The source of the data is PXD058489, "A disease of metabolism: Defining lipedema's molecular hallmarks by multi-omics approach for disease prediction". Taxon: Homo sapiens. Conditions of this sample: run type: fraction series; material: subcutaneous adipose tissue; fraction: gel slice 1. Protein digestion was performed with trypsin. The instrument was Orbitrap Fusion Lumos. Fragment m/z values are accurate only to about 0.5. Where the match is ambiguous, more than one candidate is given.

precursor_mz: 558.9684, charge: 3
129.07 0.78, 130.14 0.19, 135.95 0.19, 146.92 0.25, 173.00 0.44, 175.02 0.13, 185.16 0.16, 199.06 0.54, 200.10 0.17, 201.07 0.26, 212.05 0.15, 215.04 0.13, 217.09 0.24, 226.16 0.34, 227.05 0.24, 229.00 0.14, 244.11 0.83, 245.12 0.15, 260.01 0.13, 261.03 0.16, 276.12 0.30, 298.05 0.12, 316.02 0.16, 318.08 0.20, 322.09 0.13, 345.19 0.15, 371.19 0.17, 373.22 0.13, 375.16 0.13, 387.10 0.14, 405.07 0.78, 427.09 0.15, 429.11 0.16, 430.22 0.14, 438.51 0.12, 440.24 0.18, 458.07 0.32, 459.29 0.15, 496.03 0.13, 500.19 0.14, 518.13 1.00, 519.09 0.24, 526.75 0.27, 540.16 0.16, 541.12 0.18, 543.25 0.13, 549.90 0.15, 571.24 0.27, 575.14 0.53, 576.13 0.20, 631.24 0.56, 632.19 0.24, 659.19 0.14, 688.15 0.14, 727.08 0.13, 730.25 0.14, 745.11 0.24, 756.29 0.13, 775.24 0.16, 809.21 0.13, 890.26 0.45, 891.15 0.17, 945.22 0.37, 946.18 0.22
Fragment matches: y1 146.92, y2 261.03, y3 318.08, y4 405.07, y5 518.13, y6 631.24, y7 730.25, b2 201.07, b4 458.07, b5 571.24, b9 945.22, y1-H2O 129.07, a2 173.00, a5 543.25, y4-H2O or b7++ 387.10, y5-H2O or y10-H2O++ 500.19, y5 iso1 519.09, y6 iso1 632.19, b9 iso1 946.18
Putative peptide: SLKEISDGDVIISGNK
Chance of being right: 90%
Error: -0.1 ppm
Backbone bonds with an ion: 10 of 15
Precursor neutral mass: 1673.883 Da
Order taken from the database: S1-L2, K3-E4, S6-D9